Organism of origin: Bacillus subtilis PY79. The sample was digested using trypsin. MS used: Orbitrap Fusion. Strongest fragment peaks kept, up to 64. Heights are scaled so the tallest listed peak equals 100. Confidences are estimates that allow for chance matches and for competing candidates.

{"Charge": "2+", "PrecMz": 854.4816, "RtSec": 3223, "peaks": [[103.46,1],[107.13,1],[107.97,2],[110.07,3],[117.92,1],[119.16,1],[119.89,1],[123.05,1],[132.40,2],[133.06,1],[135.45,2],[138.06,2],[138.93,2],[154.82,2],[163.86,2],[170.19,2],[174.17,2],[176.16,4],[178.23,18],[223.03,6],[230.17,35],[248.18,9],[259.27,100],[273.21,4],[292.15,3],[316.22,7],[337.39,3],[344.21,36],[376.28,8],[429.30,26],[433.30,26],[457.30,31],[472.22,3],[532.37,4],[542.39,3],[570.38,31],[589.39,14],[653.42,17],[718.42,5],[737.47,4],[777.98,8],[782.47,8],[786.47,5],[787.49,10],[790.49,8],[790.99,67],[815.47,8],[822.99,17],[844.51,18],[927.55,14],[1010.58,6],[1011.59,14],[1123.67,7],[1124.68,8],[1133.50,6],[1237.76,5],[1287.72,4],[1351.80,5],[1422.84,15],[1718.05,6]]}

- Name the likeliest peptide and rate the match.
  (tmt)-NILM(ox)M(ox)GPTGVGK(tmt), 99%

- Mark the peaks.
  b_1 344.21, whole tag 230.17, b_2 457.30, b_3 570.38, y_2 433.30, a_2 429.30, y_7 844.51, b_4-CH4SO 653.42, y_8-CH4SO 927.55, y_4 589.39, y_6 787.49, y_1 376.28, a_1 316.22, y_3 532.37, a_3 542.39

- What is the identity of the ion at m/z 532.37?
  m/z 532.37 is y_3: the last 3 residues (VGK), charge 1+.

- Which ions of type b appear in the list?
  b1, b2 and b3.

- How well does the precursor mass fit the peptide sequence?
  That is an error of +1.3 ppm, since the calculated m/z is 854.4805.